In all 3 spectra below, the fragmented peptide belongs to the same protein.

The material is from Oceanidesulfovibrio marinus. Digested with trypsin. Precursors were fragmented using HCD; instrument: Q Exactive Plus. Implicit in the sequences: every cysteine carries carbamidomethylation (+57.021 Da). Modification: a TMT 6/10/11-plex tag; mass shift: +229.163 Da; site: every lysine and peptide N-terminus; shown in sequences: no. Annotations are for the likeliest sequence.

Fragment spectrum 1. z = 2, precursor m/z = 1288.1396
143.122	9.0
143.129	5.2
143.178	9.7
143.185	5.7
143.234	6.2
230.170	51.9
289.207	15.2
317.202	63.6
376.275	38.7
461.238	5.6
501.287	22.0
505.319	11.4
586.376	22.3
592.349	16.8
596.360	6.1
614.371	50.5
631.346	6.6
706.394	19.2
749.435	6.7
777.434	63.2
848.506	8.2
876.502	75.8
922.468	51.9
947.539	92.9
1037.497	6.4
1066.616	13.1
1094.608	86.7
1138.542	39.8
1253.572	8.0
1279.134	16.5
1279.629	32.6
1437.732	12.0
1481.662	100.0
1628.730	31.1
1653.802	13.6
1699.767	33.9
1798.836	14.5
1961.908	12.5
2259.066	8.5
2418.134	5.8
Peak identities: 376.275 = y1 +K; 505.319 = y2 +E; 592.349 = y3 +S; 706.394 = y4 +N; 922.468 = y6 +SE; 1037.497 = y7 +D; 1138.542 = y8 +T; 1253.572 = y9 +D; 1481.662 = y11 +PM; 1628.730 = y12 +F; 1699.767 = y13 +A; 1798.836 = y14 +V; 1961.908 = y15 +Y; 2259.066 = y18 +PSI; 317.202 = b1 +S; 501.287 = b3 +PS; 614.371 = b4 +I; 777.434 = b5 +Y; 876.502 = b6 +V; 947.539 = b7 +A; 1094.608 = b8 +F; 1437.732 = b11 +PMD; 1653.802 = b13 +TD; 596.360 = b4-H2O; 289.207 = a1; 586.376 = a4; 749.435 = a5; 848.506 = a6; 1066.616 = a8; 1279.134 = precursor-H2O^2+; 1279.629 = precursor-NH3^2+; 461.238 = int(PSIY); 631.346 = int(PSIYVA); 230.170 = whole tag
Best candidate: SPSIYVAFPMDTDSENSEK - 0.99

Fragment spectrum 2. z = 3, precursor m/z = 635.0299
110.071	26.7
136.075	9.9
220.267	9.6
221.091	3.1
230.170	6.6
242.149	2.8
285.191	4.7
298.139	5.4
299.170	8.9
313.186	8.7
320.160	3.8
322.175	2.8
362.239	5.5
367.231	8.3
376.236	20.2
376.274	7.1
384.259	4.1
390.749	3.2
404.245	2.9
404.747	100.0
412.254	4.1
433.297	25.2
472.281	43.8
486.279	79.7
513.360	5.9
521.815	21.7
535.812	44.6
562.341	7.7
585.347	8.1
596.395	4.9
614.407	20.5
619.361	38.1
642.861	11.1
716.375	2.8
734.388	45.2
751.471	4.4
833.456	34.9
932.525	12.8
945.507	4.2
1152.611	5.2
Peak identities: 376.274 = y1 +K; 433.297 = y2 +G; 562.341 = y3 +E; 619.361 = y4 +G; 734.388 = y5 +D; 833.456 = y6 +V; 932.525 = y7 +V; 1152.611 = y9 +GY; 513.360 = b3 +AVL; 614.407 = b4 +T; 751.471 = b5 +H; 376.236 = b5^2+; 404.747 = b6^2+ +G; 486.279 = b7^2+ +Y; 535.812 = b8^2+ +V; 585.347 = b9^2+ +V; 642.861 = b10^2+ +D; 716.375 = y5-H2O; 596.395 = b4-H2O; 367.231 = b5-H2O^2+; 221.091 = int(GY); 320.160 = int(GYV); 110.071 = imm(H); 136.075 = imm(Y); 230.170 = whole tag
Best candidate: AVLTHGYVVDGEGK - 0.99

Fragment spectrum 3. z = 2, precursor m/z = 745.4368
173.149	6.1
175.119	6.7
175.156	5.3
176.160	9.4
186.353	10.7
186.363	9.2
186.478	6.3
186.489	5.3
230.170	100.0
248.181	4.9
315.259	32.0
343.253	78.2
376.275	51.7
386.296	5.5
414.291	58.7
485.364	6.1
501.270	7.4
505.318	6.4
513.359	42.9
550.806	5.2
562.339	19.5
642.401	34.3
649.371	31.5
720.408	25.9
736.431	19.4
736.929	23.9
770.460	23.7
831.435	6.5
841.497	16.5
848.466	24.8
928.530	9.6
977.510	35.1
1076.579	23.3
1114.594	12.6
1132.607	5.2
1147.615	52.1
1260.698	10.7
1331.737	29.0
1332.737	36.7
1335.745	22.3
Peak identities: 376.275 = y1 +K; 505.318 = y2 +E; 562.339 = y3 +G; 649.371 = y4 +S; 720.408 = y5 +A; 848.466 = y6 +Q; 977.510 = y7 +E; 1076.579 = y8 +V; 1147.615 = y9 +A; 343.253 = b1 +I; 414.291 = b2 +A; 513.359 = b3 +V; 642.401 = b4 +E; 770.460 = b5 +Q; 841.497 = b6 +A; 928.530 = b7 +S; 1114.594 = b9 +GE; 831.435 = y6-NH3; 315.259 = a1; 386.296 = a2; 485.364 = a3; 736.431 = precursor-H2O^2+; 230.170 = whole tag; 736.929 = precursor-H2O^2+ M+1
Best candidate: IAVEQASGEK - 0.99

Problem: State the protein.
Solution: Isoleucine--tRNA ligase (ileS, A0A6P1ZMJ1).

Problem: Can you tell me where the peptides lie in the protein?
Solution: SPSIYVAFPMDTDSENSEK (207-225), AVLTHGYVVDGEGK (601-614), IAVEQASGEK (903-912).

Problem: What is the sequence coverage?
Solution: 43 out of 949 residues (5%).